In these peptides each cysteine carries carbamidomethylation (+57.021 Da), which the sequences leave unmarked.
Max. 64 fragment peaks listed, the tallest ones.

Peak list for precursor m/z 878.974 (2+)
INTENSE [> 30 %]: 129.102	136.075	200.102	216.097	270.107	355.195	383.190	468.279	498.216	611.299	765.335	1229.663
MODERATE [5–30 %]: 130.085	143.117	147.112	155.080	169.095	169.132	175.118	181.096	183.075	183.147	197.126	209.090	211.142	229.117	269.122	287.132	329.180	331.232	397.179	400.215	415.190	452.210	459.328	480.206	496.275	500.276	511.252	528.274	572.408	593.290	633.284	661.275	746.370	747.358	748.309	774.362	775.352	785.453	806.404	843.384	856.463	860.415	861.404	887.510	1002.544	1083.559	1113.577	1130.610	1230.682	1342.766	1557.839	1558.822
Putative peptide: AQSQIVQDAEDIKALK (99%)
Calculated monoisotopic mass: 1755.9367 Da; Bond coverage: 11 of 15; Organism: Phaeodactylum tricornutum; Neutral mass: 1755.933 Da; Residues whose order the peaks leave open: A1-Q2, A9-D11, A14-L15
Fragment annotation:
- 129.102: y1-H2O
- 130.085: y1-NH3
- 147.112: y1
- 183.075: b2-NH3
- 200.102: b2
- 269.122: b3-H2O
- 270.107: b3-NH3
- 287.132: b3
- 329.180: int SQI
- 331.232: y3
- 397.179: b4-H2O
- 415.190: b4
- 459.328: y4
- 500.276: a5
- 511.252: b5-NH3
- 528.274: b5
- 572.408: y5
- 887.510: y8
- 1002.544: y9
- 1113.577: y10-NH3
- 1130.610: y10
- 1229.663: y11
- 1342.766: y12
- 1557.839: y14

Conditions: Species of origin: Phaeodactylum tricornutum. Cells grown in Mf medium, then 3 days iron-deficient ± 1 µM Ga(III)-DFCH; sonication with digitonin, acetone precipitation, trypsin digestion, ZipTip desalting; nanoLC C18 50 cm, 2 h gradient, Q Exactive Plus, HCD Top20 DDA. Conditions of this sample: material: cells. Protease for the digest: trypsin. The instrument was Q Exactive Plus.